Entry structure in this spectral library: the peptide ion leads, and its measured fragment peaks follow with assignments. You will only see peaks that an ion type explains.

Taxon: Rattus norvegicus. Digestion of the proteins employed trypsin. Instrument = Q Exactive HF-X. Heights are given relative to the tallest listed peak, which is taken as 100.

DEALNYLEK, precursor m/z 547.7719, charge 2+
[217.080, 100] a2
[227.070, 3] b2-H2O
[245.080, 87] b2
[258.140, 19] y2-H2O
[276.160, 17] y2
[298.100, 3] b3-H2O
[299.170, 17] int. ALN
[316.110, 20] b3
[389.240, 15] y3
[391.200, 21] int. LNY
[406.200, 2] int. YLE
[504.280, 3] int. LNYL
[520.240, 3] int. NYLE
[552.300, 16] y4
[649.320, 6] y5-NH3
[666.350, 30] y5
[779.430, 26] y6
[801.370, 2] b7-H2O
[850.470, 42] y7
Match confidence: near certain

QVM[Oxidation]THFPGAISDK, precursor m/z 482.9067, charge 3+
[200.140, 13] a2
[210.120, 7] b2-H2O
[211.110, 7] b2-NH3
[228.130, 4] b2
[231.630, 3] y4++
[242.150, 5] int. GAI
[244.130, 5] y2-H2O
[258.140, 4] y5-H2O++
[262.140, 23] y2
[298.140, 19] b5-H2O++
[298.630, 4] b5-NH3++
[307.140, 5] b5++
[331.160, 6] y3-H2O
[339.200, 13] int. PGAI
[344.190, 39] y7++
[349.170, 72] y3
[357.160, 8] b3-H2O
[358.150, 12] b3-NH3
[371.670, 5] b6-H2O++
[426.230, 8] int. PGAIS
[448.710, 6] b8-H2O++
[458.210, 4] b4-H2O
[462.260, 31] y4
[476.900, 5] p-H2O+++
[486.250, 7] y9++
[533.290, 16] y5
[541.260, 20] b10-NH3++
[590.310, 49] y6
[595.270, 32] b5-H2O
[596.250, 24] b5-NH3
[610.300, 6] y11++
[613.270, 6] b5
[651.320, 7] y12-NH3++
[669.360, 7] y7-H2O
[687.370, 100] y7
[742.330, 7] b6-H2O
[743.320, 22] b6-NH3
[834.430, 18] y8
[897.400, 5] b8-NH3
[968.440, 4] b9-NH3
Match confidence: near certain

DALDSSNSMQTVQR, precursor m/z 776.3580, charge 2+
[286.150, 15] y2-NH3
[300.160, 33] b3
[303.180, 48] y2
[316.150, 15] int. LDS
[402.250, 23] y3
[415.180, 20] b4
[457.240, 25] int. QTVQ
[482.230, 9] y8++
[503.290, 53] y4
[631.360, 47] y5
[762.400, 42] y6
[849.420, 54] y7
[946.440, 11] y8-NH3
[963.470, 61] y8
[1033.490, 10] y9-NH3
[1050.500, 75] y9
[1137.530, 91] y10
[1235.540, 23] y11-NH3
[1252.550, 100] y11
Match confidence: near certain